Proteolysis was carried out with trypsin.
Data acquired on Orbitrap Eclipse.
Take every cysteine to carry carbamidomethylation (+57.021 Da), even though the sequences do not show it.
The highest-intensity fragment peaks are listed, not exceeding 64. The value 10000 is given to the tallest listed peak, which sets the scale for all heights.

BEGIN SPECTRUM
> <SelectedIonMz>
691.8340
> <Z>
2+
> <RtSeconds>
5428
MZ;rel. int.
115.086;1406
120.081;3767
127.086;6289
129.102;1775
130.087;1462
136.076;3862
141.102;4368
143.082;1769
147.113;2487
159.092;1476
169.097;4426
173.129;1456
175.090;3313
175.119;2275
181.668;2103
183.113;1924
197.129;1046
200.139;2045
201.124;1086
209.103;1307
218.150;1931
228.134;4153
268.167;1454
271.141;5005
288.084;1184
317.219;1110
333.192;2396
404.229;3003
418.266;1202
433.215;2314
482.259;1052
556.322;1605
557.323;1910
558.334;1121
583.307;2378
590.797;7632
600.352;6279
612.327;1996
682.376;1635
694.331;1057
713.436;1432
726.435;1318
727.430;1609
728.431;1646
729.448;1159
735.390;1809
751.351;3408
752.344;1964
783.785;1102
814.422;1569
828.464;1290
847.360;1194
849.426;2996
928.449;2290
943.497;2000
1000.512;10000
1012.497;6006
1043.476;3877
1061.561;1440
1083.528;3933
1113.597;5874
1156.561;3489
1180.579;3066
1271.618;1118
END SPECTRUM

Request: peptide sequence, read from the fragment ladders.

The neutral mass calculated from the precursor m/z 691.8340 and charge 2+ is 1381.653 Da.

y-ion ladder, read starting at the C-terminus, from H2O plus a proton (19.018):
y1 147.113: +128.095 = K
y2 218.150: +71.037 = A
y3 317.219: +99.069 = V
y4 418.266: +101.047 = T
y6 735.390: +317.124 = possibly M + W
y7 849.426: +114.036 = N
y8 1012.497: +163.071 = Y
y9 1083.528: +71.031 = A
y10 1180.579: +97.051 = P
Taking the last y ion from MH+ leaves 202.08 = possibly A + M, or T + T

Putting the steps together: [202.08 Da]PAYN[317.124 Da]TVAK. This is not a full sequence.

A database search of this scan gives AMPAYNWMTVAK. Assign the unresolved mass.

AM accounts for the 202.08 gap (calc. 202.078).
WM accounts for the 317.124 gap (calc. 317.120).
Its calculated mass is 1381.652 Da, and the precursor gives 1381.653.

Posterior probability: 99%
Assigned peaks: y1-H2O = 129.102 | y1-NH3 = 130.087 | Imm-Y = 136.076 | y1 = 147.113 | Imm-W = 159.092 | a2 = 175.090 | y2-H2O = 200.139 | y2-NH3 = 201.124 | y2 = 218.150 | y3 = 317.219 | y4 = 418.266 | y10(2+) = 590.797 | y6 = 735.390 | y7 = 849.426 | y8 = 1012.497 | y9 = 1083.528 | y10 = 1180.579
Another precursor seems to contribute: LNLDDMVTTAYK, charge 2, m/z 692.34; its peaks: b2 = 228.134 | y4 = 482.259 | y5 = 583.307 | y6 = 682.376 | y8 = 928.449 | y9 = 1043.476 | y10 = 1156.561